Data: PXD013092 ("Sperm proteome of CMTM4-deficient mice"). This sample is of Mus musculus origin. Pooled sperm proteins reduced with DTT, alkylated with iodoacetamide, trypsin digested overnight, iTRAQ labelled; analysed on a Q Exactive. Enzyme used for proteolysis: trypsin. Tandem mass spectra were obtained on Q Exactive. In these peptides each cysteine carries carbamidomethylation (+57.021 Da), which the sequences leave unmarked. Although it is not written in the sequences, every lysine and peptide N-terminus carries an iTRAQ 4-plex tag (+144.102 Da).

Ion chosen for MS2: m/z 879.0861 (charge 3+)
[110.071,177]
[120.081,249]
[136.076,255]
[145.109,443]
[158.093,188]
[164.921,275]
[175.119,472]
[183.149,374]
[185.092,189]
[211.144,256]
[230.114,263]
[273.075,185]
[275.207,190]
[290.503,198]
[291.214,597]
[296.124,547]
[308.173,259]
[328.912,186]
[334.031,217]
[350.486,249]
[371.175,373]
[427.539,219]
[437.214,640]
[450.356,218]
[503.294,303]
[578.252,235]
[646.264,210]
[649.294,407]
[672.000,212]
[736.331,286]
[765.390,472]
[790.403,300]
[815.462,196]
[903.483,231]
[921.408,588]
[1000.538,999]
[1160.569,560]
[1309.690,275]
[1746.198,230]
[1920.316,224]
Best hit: YEPDSANPDTLQCPIVLCGWR
Confidence in the match: 0.99
Elemental formula: C112[13C]3H175N30[15N]O36S2; From protein: RNA cytosine C(5)-methyltransferase NSUN2 (Nsun2, Q1HFZ0); Location: 660-680; Taxon: Mus musculus; Neutral mass: 2634.236 Da; Residues whose order the peaks leave open: P3-D4, A6-N7, P8-Q12, V16-L17, C18-W20
Peak labels:
Imm-Y 136.076
tag ion 145.109
y1-NH3 158.093
y1 175.119
internal-PI-CO 183.149
internal-PI 211.144
b1 308.173
internal-CPI 371.175
b2 437.214
y4 578.252
b4 649.294
b5 736.331
y6 790.403
y7 903.483
b7 921.408
y8 1000.538
y9 1160.569